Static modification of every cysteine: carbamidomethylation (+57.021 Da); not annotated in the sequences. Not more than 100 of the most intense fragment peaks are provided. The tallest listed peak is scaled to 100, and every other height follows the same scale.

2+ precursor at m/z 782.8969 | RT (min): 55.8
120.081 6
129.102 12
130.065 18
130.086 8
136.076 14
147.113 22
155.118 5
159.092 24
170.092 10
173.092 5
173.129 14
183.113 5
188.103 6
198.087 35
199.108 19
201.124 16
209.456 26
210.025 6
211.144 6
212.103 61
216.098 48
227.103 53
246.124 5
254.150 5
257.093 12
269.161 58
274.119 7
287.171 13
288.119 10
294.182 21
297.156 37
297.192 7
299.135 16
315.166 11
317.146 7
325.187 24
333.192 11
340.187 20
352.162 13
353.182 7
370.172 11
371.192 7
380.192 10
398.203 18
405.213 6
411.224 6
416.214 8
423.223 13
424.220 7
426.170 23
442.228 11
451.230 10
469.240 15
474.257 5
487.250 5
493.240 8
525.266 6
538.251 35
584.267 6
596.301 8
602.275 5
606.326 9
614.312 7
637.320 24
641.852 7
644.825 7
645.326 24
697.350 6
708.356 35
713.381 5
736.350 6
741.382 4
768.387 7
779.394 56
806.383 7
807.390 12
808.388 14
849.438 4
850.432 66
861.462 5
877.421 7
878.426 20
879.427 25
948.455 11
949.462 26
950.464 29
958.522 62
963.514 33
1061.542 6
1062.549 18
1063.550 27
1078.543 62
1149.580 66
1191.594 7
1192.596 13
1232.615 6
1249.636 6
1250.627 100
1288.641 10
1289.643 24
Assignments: 147.113 y1 +K, 294.182 y2 +F, 423.223 y3 +E, 538.251 y4 +N(deam), 637.320 y5 +V, 708.356 y6 +A, 779.394 y7 +A, 850.432 y8 +A, 963.514 y9 +L, 1078.543 y10 +D, 1149.580 y11 +A, 1250.627 y12 +T, 216.098 b3 +GGT, 315.166 b4 +V, 416.214 b5 +T, 487.250 b6 +A, 602.275 b7 +D, 129.102 y1-H2O, 130.086 y1-NH3, 405.213 y3-H2O, 1232.615 y12-H2O, 198.087 b3-H2O, 297.156 b4-H2O, 398.203 b5-H2O, 469.240 b6-H2O, 584.267 b7-H2O, 697.350 b8-H2O, 768.387 b9-H2O, 188.103 a3, 287.171 a4, 173.092 internal-TA, 173.129 internal-TV-CO, 183.113 internal-TV-H2O, 201.124 internal-TV, 288.119 internal-TAD, 371.192 internal-ADLA, 120.081 F immonium
Peptide: GGTVTADLAAAVN(deam)EFK (high)
Chemical formula: C68H109N17O25
Monoisotopic mass: 1563.7781 Da
Explained intensity: 47%
Backbone bonds with an ion: 13 of 15
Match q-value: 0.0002
Protein match: Large ribosomal subunit protein uL1 (rplA, P36236)
Protein positions: 143-158
Organism: Synechocystis sp.
Precursor neutral mass: 1563.779 Da
Residues the ladder does not order: G1-T3

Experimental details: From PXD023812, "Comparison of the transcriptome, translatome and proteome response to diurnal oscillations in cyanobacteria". Sample: Synechocystis sp. PCC 6803 substr. GT-I. Sample conditions: strain: PCC 6803 substrain GT-I; material: cells; medium: BG-11; setting: turbidostat photobioreactor, artificial day-night light regime, 7% CO2. Proteins were digested with trypsin. The peptide ions were fragmented by HCD; the mass spectrometer was Q Exactive HF.